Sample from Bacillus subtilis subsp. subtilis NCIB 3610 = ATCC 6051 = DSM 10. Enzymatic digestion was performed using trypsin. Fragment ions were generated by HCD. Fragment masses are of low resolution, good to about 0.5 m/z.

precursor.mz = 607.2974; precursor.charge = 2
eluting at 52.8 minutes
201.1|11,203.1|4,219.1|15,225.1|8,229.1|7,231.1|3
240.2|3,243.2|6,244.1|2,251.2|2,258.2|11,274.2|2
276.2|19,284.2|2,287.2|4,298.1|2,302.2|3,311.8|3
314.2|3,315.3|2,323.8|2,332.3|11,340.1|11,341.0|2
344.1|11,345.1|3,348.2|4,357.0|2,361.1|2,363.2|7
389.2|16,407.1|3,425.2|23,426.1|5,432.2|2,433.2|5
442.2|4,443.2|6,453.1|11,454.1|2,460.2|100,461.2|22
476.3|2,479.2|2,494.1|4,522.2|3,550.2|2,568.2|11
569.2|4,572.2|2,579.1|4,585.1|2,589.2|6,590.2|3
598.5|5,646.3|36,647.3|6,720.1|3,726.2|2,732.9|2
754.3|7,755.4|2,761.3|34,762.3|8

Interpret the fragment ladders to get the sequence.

The precursor appears at m/z 607.2974 with charge 2+; its neutral mass is 1212.580 Da.

Series: y; read from: C-terminus; start: water plus a proton (19.018):
y2 276.2: +257.2 = a mass that would fit A + W, or C(+57.02) + P, or E + K/Q, or R + T
y3 363.2: +87.0 = S
y4 460.2: +97.0 = P
y5 646.3: +186.1 = W
y6 761.3: +115.0 = D
What is left from the last y ion to MH+: 452.3 = an open gap

The b ladder begins at 1.007 (a proton) and is read from the N-terminus:
b2 225.1: +224.1 = a mass that would fit H + S
b3 340.1: +115.0 = D
b4 453.1: +113.0 = L/I
b5 568.2: +115.1 = D
b6 754.3: +186.1 = W

Combined: (224.1 Da)DLDWPS(257.2 Da). These steps give only the mass of each gap. L = Leu or Ile.

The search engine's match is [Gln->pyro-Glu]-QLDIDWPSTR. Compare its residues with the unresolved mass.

224.1: [Gln->pyro-Glu]-QL, 224.116 by calculation
257.2: TR, 257.149 by calculation
Its calculated mass is 1212.578 Da, and the precursor gives 1212.580.

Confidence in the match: 0.99
Assignments: 225.1 = b2 | 258.2 = y2-H2O | 276.2 = y2 | 340.1 = b3 | 363.2 = y3 | 425.2 = a4 | 442.2 = y4-H2O | 443.2 = y4-NH3 | 453.1 = b4 | 454.1 = b4 13C | 460.2 = y4 | 461.2 = y4 13C | 550.2 = b5-H2O | 568.2 = b5 | 569.2 = b5 13C | 646.3 = y5 | 647.3 = y5 13C | 754.3 = b6 | 755.4 = b6 13C | 761.3 = y6 | 762.3 = y6 13C